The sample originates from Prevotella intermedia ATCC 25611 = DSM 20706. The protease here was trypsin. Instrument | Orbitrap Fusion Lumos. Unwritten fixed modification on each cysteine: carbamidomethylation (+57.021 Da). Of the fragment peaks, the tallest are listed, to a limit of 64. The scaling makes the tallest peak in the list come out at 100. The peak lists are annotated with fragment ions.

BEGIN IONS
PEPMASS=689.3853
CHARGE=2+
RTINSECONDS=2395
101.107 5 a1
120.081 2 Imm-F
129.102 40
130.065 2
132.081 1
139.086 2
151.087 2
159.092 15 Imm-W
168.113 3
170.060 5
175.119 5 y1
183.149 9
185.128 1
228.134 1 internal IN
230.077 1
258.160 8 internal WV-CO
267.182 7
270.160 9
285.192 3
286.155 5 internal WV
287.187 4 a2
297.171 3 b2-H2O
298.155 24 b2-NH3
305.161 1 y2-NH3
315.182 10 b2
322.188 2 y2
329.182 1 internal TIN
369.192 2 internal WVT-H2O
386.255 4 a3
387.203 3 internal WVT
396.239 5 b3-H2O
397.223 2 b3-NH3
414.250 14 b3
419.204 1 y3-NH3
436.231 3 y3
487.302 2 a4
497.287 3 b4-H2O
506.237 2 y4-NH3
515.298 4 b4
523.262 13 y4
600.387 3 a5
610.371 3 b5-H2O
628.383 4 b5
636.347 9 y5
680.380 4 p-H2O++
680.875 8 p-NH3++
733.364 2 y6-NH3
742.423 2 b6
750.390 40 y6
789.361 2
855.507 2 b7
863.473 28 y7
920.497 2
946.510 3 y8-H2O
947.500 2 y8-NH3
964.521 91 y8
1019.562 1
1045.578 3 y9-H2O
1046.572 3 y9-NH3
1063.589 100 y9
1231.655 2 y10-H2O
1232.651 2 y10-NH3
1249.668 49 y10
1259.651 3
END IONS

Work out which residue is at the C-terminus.
It is arginine (R).

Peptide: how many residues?
The peptide is 11 residues long.

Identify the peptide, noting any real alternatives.
KWVTINISNFR
Probability: 99%

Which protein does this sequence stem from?
Cell envelope biogenesis protein LolA (CTM58_10055, A0A2M8TQ75), residues 168 to 178; it is shared, with other genes numbering 3.

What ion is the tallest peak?
m/z 1063.589 is labelled y9, which refers to the last 9 residues (VTINISNFR), charge 1+.

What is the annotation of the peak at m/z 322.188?
The peak at m/z 322.188 is y2: the last 2 residues (FR), charge 1+.

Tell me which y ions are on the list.
y1, y2, y3, y4, y5, y6, y7, y8, y9 and y10.